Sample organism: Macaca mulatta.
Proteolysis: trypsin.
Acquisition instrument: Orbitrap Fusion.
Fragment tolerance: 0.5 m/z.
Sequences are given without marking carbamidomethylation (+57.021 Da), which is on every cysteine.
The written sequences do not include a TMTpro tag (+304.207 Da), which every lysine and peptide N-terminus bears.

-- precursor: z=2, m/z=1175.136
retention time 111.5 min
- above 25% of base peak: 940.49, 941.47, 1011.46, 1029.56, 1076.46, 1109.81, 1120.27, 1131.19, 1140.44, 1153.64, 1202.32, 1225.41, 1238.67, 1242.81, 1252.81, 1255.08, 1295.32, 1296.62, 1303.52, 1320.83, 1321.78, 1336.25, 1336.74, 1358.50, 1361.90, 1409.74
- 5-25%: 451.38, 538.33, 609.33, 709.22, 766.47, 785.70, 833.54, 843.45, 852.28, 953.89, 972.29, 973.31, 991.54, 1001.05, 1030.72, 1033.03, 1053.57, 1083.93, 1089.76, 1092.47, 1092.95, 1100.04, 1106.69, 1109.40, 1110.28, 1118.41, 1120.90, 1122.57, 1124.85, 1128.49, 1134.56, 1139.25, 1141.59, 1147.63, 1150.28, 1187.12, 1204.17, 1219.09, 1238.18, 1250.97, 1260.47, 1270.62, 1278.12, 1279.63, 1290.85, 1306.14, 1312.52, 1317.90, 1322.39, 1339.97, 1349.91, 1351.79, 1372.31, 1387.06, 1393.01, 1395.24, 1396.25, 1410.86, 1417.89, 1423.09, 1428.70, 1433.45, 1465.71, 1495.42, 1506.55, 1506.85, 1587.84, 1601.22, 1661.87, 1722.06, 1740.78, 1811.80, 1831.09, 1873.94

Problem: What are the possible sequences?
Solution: YCNTWPVAISMLASK, probability 99%

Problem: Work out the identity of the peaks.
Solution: 1320.83 = y10, 1029.56 = b5, 1321.78 = y10 iso1, 1296.62 = b8, 940.49 = y6, 1409.74 = b9, 1011.46 = b5-H2O, 1053.57 = y7, 538.33 = y2, 609.33 = y3, 1722.06 = y13, 1811.80 = b13, 1106.69 = y8-H2O, 1410.86 = b9 iso1, 1740.78 = b12, 1506.85 = y11, 1279.63 = b8-NH3, 1030.72 = b5 iso1, 451.38 = y1, 843.45 = b4

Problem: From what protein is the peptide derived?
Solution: Sorbitol dehydrogenase (SORD, F6XVN0), residues 300 to 314.

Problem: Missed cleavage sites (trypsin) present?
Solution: Missed cleavages: none.

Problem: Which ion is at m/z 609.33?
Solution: Peak m/z 609.33 -> y3: the last 3 residues (ASK), charge 1+.

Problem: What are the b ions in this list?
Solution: b4, b5, b8, b9, b12 and b13.